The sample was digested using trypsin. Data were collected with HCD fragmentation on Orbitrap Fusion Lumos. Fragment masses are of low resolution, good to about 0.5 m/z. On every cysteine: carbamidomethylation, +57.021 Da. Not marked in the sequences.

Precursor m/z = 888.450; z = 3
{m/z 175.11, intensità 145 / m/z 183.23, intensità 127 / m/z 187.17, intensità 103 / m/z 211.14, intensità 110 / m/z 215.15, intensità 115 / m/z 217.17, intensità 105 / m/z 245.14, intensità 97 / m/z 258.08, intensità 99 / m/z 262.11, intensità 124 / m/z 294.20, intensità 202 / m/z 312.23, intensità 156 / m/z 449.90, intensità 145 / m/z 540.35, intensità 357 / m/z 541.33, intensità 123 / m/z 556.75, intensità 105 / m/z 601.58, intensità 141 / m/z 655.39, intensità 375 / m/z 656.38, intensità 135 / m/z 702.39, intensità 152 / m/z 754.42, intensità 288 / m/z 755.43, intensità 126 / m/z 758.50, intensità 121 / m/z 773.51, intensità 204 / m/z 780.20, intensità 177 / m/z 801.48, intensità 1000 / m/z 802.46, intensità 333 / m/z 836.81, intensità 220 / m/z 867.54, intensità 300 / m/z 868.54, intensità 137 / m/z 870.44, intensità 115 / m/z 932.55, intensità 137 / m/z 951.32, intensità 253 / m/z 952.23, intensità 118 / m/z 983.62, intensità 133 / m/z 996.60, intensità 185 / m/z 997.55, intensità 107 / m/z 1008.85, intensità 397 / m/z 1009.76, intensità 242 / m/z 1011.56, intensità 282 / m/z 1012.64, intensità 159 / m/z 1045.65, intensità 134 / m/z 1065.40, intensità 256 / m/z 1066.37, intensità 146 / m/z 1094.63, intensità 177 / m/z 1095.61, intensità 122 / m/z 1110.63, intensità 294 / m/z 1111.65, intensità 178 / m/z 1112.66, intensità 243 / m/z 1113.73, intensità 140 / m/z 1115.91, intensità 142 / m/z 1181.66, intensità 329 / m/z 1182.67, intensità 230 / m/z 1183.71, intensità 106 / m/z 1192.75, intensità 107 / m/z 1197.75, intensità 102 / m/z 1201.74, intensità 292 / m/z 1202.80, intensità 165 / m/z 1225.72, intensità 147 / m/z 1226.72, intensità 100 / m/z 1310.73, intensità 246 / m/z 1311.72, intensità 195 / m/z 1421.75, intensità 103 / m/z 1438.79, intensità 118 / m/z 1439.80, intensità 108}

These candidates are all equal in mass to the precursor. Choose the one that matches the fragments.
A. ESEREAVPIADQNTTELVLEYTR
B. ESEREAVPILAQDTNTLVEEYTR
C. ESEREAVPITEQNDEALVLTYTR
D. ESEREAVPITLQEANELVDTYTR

Candidate D.

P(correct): 99%
What each peak is: y1 = 175.11, b2 = 217.17, b8(2+) = 449.90, y4 = 540.35, y4 iso1 = 541.33, y5 = 655.39, y5 iso1 = 656.38, b6 = 702.39, y6 = 754.42, y6 iso1 = 755.43, y20(3+) or a7 = 773.51, b7 = 801.48, b7 iso1 = 802.46, y7 = 867.54, y7 iso1 = 868.54, a9 = 983.62, y8 = 996.60, y8 iso1 = 997.55, b9 = 1011.56, b9 iso1 = 1012.64, b10-18 = 1094.63, y9 = 1110.63, y9 iso1 = 1111.65, b10 = 1112.66, b10 iso1 = 1113.73, y10 = 1181.66, y10 iso1 = 1182.67, b11 = 1225.72, b11 iso1 = 1226.72, y11 = 1310.73, y11 iso1 = 1311.72, y12-17 = 1421.75, y12 = 1438.79, y12 iso1 = 1439.80